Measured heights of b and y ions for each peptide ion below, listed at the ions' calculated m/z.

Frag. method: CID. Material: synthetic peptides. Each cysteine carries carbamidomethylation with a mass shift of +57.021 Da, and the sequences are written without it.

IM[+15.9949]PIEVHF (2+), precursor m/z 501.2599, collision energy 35
166.09:10 [y1+]
261.13:260 [b2+]
303.15:20 [y2+]
371.20:30 [y6++]
402.21:40 [y3+]
418.72:100 [b7++]
444.72:70 [y7++]
471.26:20 [b4+]
531.26:10 [y4+]
600.31:30 [b5+]
741.39:999 [y6+]
836.43:20 [b7+]

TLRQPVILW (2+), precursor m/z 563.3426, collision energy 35
205.10:370 [y1+]
215.14:20 [b2+]
318.18:619 [y2+]
348.21:20 [b6++]
371.24:60 [b3+]
404.76:200 [b7++]
431.27:110 [y3+]
456.28:10 [y7++]
461.30:849 [b8++]
499.30:130 [b4+]
512.82:20 [y8++]
530.33:30 [y4+]
627.39:80 [y5+]
695.42:290 [b6+]
755.45:30 [y6+]
808.50:999 [b7+]
911.55:60 [y7+]
921.59:869 [b8+]

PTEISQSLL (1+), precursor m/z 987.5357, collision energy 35
328.15:178 [b3+]
441.23:533 [b4+]
460.28:22 [y4+]
528.27:200 [b5+]
547.31:122 [y5+]
656.33:555 [b6+]
660.39:55 [y6+]
743.36:500 [b7+]
789.44:44 [y7+]
856.44:999 [b8+]

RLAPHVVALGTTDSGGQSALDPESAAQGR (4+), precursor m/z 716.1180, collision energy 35
232.14:40 [y2+]
288.17:20 [b5++]
337.71:50 [b6++]
341.23:10 [b3+]
360.20:80 [y3+]
387.24:90 [b7++]
408.20:400 [y8++]
422.76:120 [b8++]
431.24:160 [y4+]
438.28:10 [b4+]
465.72:70 [y9++]
473.60:20 [b14+++]
479.30:190 [b9++]
502.27:90 [y5+]
507.81:110 [b10++]
511.61:30 [b16+++]
522.26:80 [y10++]
554.30:70 [b17+++]
558.34:120 [b11++]
575.34:20 [b5+]
583.31:220 [b18+++]
589.31:180 [y6+]
601.29:999 [y12++]
606.99:240 [b19+++]
608.86:110 [b12++]
644.68:170 [b20+++]
665.32:60 [y13++]
666.38:150 [b13++]
674.41:30 [b6+]
683.02:430 [b21+++]
693.83:50 [y14++]
738.40:70 [b15++]
758.39:70 [b23+++]
765.86:20 [y16++]
766.91:80 [b16++]
773.48:40 [b7+]
787.40:120 [b24+++]
808.73:10 [y25+++]
811.08:110 [b25+++]
815.40:769 [y8+]
823.37:60 [y17++]
830.94:270 [b17++]
834.76:130 [b26+++]
841.08:20 [y26+++]
844.52:40 [b8+]
864.76:40 [y27+++]
873.90:20 [y18++]
874.46:180 [b18++]
877.44:320 [b27+++]
896.45:40 [b28+++]
902.45:30 [y28+++]
909.98:480 [b19++]
924.42:40 [y19++]
930.43:480 [y9+]
952.93:70 [y20++]
957.60:30 [b9+]
966.52:220 [b20++]
1024.03:649 [b21++]
1043.51:250 [y10+]
1044.99:50 [y22++]
1114.55:40 [y11+]
1115.67:20 [b11+]
1137.08:30 [b23++]
1201.58:20 [y12+]
1216.11:10 [b25++]

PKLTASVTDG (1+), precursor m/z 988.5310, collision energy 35
339.24:20 [b3+]
440.29:50 [b4+]
478.21:10 [y5+]
511.32:150 [b5+]
549.25:20 [y6+]
598.36:110 [b6+]
650.30:40 [y7+]
697.42:939 [b7+]
763.38:60 [y8+]
798.47:450 [b8+]
891.48:20 [y9+]
913.50:999 [b9+]

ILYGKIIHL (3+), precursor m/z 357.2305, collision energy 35
227.18:100 [b2+]
248.17:20 [y4++]
340.73:20 [y6++]
382.24:10 [y3+]
422.26:999 [y7++]
469.79:30 [b8++]
478.80:689 [y8++]
495.33:10 [y4+]
680.45:10 [y6+]

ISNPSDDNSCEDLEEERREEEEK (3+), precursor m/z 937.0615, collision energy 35
488.25:143 [y7++]
614.28:71 [b6+]
617.29:71 [y9++]
729.30:143 [b7+]
738.35:571 [y11++]
795.87:143 [y12++]
860.39:71 [y13++]
983.92:214 [y15++]
1040.94:856 [y16++]
1090.41:143 [b10+]
1098.45:999 [y17++]
1138.47:143 [b19++]
1155.97:571 [y18++]
1199.48:571 [y19++]
1202.99:71 [b20++]
1267.51:285 [b21++]
1305.03:428 [y21++]
1332.04:143 [b22++]
1334.48:143 [b12+]
1348.55:357 [y22++]

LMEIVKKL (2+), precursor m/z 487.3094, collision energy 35
245.13:200 [b2+]
260.20:310 [y2+]
300.73:100 [y5++]
357.71:70 [b6++]
365.25:140 [y6++]
374.17:260 [b3+]
388.29:110 [y3+]
421.76:999 [b7++]
430.77:819 [y7++]
487.26:10 [b4+]
586.33:90 [b5+]
600.44:340 [y5+]
714.42:350 [b6+]
729.49:480 [y6+]
842.52:310 [b7+]
860.53:150 [y7+]

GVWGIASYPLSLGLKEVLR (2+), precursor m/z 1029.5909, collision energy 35
387.27:30 [y3+]
400.20:80 [b4+]
513.28:60 [b5+]
516.31:50 [y4+]
584.32:50 [b6+]
612.89:30 [y11++]
644.41:60 [y5+]
671.35:60 [b7+]
694.42:20 [y12++]
737.94:30 [y13++]
757.49:50 [y6+]
771.94:30 [b15++]
773.45:130 [y14++]
814.51:140 [y7+]
830.00:60 [y15++]
834.41:60 [b8+]
836.46:20 [b16++]
858.51:150 [y16++]
885.99:20 [b17++]
927.60:70 [y8+]
942.54:20 [b18++]
951.55:250 [y17++]
1001.08:40 [y18++]
1014.63:110 [y9+]
1127.71:30 [y10+]
1131.58:20 [b11+]
1224.77:999 [y11+]
1244.67:10 [b12+]
1387.83:200 [y12+]
1414.77:20 [b14+]
1474.86:240 [y13+]
1542.87:70 [b15+]
1545.90:200 [y14+]
1658.98:10 [y15+]
1671.91:20 [b16+]
1884.06:20 [b18+]

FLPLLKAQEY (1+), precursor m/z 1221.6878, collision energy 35
358.21:20 [b3+]
439.18:10 [y3+]
471.30:150 [b4+]
584.38:350 [b5+]
638.31:270 [y5+]
712.48:100 [b6+]
751.40:180 [y6+]
783.51:719 [b7+]
864.48:20 [y7+]
911.57:559 [b8+]
961.54:929 [y8+]
1040.61:999 [b9+]
1074.62:10 [y9+]

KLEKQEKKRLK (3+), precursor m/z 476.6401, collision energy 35
336.75:115 [y5++]
371.23:26 [b3+]
401.27:13 [y6++]
416.30:38 [y3+]
442.76:64 [b7++]
465.30:743 [y7++]
499.32:13 [b4+]
529.35:77 [y8++]
544.39:90 [y4+]
584.86:141 [b9++]
593.87:384 [y9++]
641.40:487 [b10++]
650.41:999 [y10++]
672.49:26 [y5+]
756.43:38 [b6+]

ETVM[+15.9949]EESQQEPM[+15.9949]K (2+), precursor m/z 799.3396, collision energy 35
391.20:526 [y3+]
520.24:315 [y4+]
634.76:158 [y10++]
648.30:263 [y5+]
684.29:158 [y11++]
734.82:315 [y12++]
735.29:631 [b6+]
776.36:158 [y6+]
863.39:999 [y7+]
950.38:368 [b8+]
992.44:158 [y8+]
1078.44:579 [b9+]
1121.48:158 [y9+]
1207.48:631 [b10+]